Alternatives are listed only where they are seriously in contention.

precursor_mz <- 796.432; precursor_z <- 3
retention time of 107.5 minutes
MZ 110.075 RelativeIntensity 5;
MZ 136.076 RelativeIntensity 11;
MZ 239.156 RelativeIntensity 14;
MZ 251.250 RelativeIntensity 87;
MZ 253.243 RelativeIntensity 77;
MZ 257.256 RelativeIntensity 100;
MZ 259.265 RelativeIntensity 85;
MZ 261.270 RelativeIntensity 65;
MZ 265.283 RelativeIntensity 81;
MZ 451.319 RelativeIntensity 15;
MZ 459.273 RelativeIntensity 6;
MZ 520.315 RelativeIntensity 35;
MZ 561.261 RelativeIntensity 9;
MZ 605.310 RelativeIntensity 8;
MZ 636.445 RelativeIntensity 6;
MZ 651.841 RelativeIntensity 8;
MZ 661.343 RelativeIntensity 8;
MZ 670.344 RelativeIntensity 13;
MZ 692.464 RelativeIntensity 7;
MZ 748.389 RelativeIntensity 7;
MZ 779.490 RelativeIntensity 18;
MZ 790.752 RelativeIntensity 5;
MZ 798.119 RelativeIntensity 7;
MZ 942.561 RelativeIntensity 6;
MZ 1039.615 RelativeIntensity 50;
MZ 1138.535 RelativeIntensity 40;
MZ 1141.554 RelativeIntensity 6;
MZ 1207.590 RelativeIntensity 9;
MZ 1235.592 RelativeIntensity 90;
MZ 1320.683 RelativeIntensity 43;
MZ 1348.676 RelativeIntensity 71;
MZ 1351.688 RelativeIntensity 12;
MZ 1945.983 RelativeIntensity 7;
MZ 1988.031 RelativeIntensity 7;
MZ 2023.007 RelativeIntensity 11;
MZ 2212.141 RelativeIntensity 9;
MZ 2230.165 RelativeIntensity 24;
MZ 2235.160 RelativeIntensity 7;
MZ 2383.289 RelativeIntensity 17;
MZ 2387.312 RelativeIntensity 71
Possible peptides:
  (tmtpro)-RDGDFENPIPYSGAIK(tmtpro) (confidence 99%)
Formula: C95[13C]14H169N23[15N]4O32 | Matched intensity: 35% | Source protein: Endoplasmic reticulum resident protein 29 (Erp29, G3H284) | Organism: Cricetulus griseus | Cleavage: one end was not made by the enzyme | Order taken from the database: R1-D4, F5-N7, G13-I15
Identified fragments: 1235.59 b8 | 1348.68 b9 | 1039.62 y7 | 1320.68 a9 | 1138.54 b7 | 520.32 y7²⁺ | 779.49 y5 | 451.32 y1 | 136.08 imm. Y | 561.26 b7-NH3²⁺ | 692.46 y4 | 748.39 b4 | 942.56 y6 | 790.75 precursor-NH3³⁺

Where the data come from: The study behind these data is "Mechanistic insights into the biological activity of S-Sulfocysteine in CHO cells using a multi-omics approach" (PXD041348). Organism of origin: Cricetulus griseus. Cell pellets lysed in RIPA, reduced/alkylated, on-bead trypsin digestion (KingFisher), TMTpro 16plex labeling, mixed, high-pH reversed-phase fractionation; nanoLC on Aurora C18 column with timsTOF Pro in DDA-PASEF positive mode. Experimental condition: run type: fraction series; strain: CHO-K1 GS; material: cells; extract: tryptic peptides, high pH reversed-phase fraction; fraction: fraction 3. Digestion: trypsin. The mass spectrometer used for acquisition was timsTOF Pro.